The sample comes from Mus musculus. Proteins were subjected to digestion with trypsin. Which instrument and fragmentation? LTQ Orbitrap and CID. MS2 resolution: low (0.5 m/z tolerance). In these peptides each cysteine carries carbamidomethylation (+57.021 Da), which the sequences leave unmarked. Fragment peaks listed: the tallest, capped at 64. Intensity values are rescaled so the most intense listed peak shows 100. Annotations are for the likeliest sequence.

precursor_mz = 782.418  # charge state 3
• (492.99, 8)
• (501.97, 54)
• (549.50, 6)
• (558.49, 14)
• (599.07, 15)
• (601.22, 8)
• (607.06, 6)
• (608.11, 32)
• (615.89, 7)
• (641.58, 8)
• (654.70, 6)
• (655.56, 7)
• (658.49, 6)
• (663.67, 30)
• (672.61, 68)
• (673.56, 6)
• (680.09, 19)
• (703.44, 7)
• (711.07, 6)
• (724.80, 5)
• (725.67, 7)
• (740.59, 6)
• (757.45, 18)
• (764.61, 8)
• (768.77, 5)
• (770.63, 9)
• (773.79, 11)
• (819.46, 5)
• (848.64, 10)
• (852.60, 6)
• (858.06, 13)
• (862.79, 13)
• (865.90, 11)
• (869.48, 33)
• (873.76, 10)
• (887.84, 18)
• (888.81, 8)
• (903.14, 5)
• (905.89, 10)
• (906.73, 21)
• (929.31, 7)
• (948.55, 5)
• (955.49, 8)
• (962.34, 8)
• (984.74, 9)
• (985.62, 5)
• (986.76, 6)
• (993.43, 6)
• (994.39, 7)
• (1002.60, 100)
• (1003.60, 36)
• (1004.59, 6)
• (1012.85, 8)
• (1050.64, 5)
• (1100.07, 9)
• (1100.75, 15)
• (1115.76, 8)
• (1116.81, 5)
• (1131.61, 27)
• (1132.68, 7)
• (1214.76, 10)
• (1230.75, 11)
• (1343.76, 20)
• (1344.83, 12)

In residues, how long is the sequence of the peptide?
Number of residues: 22.

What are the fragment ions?
1131.61: y10, 1230.75: y11, 615.89: y11(2+), 680.09: y12(2+), 773.79: y14(2+), 1115.76: b11, 558.49: b11(2+), 1214.76: b12, 608.11: b12(2+), 1050.64: b20(2+), 1100.07: b21(2+), 984.74: b19-18(2+), 599.07: b12-18(2+) or b6, 663.67: y18(3+) or b13-17(2+), 1116.81: b11 isotope, 1132.68: y10 isotope

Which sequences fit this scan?
GNADLQTVMGKVKSVTENINVK (almost certain)

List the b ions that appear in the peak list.
b11, b12, b20 and b21.

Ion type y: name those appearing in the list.
y10, y11, y12 and y14.